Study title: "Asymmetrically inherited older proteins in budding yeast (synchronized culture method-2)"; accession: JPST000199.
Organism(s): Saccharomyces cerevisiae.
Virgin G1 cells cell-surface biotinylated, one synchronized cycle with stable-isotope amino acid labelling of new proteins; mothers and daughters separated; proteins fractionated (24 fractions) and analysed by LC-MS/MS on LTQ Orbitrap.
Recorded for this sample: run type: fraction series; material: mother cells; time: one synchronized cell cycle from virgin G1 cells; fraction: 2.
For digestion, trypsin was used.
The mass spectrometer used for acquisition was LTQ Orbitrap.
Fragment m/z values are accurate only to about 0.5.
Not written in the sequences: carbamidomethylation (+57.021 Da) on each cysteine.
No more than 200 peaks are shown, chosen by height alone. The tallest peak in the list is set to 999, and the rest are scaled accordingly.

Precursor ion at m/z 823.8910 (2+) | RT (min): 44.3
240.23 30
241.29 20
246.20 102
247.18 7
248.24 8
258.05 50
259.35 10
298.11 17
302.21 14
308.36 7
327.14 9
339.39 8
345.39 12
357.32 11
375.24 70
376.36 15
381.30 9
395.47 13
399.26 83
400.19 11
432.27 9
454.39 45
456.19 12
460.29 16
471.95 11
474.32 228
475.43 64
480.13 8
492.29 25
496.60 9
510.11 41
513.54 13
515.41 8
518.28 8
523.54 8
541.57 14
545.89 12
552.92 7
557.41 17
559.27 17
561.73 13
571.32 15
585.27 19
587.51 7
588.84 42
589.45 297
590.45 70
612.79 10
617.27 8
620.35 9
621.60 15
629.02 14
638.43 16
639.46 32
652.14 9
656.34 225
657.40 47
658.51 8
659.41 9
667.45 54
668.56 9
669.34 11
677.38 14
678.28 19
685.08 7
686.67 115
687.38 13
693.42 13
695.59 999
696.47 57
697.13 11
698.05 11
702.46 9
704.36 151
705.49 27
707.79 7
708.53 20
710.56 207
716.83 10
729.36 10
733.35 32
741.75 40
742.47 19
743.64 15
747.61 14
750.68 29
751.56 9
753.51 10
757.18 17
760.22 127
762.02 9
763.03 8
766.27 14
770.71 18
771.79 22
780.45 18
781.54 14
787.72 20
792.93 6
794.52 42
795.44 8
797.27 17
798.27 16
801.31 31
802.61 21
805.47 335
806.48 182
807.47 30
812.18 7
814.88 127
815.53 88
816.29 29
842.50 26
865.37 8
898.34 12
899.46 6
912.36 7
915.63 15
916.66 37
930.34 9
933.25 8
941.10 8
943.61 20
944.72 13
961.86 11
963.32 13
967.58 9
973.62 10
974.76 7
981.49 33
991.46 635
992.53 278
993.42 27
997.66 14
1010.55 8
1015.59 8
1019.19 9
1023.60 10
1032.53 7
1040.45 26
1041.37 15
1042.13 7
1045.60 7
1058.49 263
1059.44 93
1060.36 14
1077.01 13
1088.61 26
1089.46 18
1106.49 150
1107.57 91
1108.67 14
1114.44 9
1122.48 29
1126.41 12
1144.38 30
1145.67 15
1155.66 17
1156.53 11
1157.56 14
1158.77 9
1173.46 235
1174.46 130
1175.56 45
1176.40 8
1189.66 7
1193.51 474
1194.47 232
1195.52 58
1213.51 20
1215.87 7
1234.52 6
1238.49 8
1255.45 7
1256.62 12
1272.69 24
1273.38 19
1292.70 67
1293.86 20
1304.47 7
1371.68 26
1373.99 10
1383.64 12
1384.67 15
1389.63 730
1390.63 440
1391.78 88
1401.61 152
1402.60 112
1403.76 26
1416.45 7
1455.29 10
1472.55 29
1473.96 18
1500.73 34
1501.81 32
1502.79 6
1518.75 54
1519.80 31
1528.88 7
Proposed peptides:
#1 KEPVSDWTDDVEAR (almost certain, 99%)
Modifications: none; Theoretical neutral mass: 1645.7584 Da; Share of listed intensity explained: 73%; Neutral mass: 1645.767 Da; Termini: one end was not made by the enzyme; Order not fixed by the main ion series: none
Ion assignments: b2-H2O at 240.23; y2 at 246.20; b2 at 258.05; y3 at 375.24; y3 M+1 at 376.36; b4 at 454.39; y4 at 474.32; y4 M+1 at 475.43; y5 at 589.45; y5 M+1 at 590.45; b6-NH3 at 639.46; b6 at 656.34; b6 M+1 at 657.40; y12++ at 695.59; y6 at 704.36; y6 M+1 at 705.49; y13++ at 760.22; y7 at 805.47; y7 M+1 at 806.48; p-H2O++ at 814.88; b7 at 842.50; y8 at 991.46; y8 M+1 at 992.53; b9-H2O at 1040.45; b9-H2O M+1 at 1041.37; b9 at 1058.49; b9 M+1 at 1059.44; y9-H2O at 1088.61; y9-H2O M+1 at 1089.46; y9 at 1106.49; y9 M+1 at 1107.57; b10 at 1173.46; b10 M+1 at 1174.46; y10 at 1193.51; y10 M+1 at 1194.47; b11 at 1272.69; y11 at 1292.70; y11 M+1 at 1293.86; y12-H2O at 1371.68; y12 at 1389.63; y12 M+1 at 1390.63; b12 at 1401.61; b12 M+1 at 1402.60; b13 at 1472.55; y13-H2O at 1500.73; y13-H2O M+1 at 1501.81; y13 at 1518.75; y13 M+1 at 1519.80